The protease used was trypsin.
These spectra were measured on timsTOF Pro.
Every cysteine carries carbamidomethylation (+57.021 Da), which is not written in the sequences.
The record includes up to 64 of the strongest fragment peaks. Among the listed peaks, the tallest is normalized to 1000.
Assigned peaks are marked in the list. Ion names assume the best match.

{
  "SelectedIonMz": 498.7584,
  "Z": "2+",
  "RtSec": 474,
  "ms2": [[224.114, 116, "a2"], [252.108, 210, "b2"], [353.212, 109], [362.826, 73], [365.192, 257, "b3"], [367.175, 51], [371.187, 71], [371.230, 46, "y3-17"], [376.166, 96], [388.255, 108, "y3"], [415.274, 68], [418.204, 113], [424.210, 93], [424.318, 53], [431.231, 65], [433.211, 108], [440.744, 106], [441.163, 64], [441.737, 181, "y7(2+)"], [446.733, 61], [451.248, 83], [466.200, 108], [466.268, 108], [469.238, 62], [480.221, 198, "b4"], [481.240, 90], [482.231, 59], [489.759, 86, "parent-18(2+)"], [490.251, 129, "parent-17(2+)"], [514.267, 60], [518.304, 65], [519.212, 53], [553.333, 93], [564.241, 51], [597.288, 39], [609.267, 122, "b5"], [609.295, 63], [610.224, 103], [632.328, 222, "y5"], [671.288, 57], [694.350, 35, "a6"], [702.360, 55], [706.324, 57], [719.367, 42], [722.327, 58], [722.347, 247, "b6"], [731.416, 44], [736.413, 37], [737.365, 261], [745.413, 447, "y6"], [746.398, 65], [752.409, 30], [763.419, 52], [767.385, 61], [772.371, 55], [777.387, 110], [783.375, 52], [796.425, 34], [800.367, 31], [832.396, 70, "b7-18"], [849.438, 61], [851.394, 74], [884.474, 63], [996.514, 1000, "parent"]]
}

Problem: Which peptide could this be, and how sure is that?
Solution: NHLDELQK
Probability: 0.99
Could also be: none in contention

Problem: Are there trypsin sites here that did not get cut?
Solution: Zero.

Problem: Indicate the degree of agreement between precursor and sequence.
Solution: Against the calculated m/z of 498.7591, the error is -1.4 ppm.

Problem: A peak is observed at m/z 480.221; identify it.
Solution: The peak at m/z 480.221 belongs to b4, i.e. the first 4 residues (NHLD), charge 1+.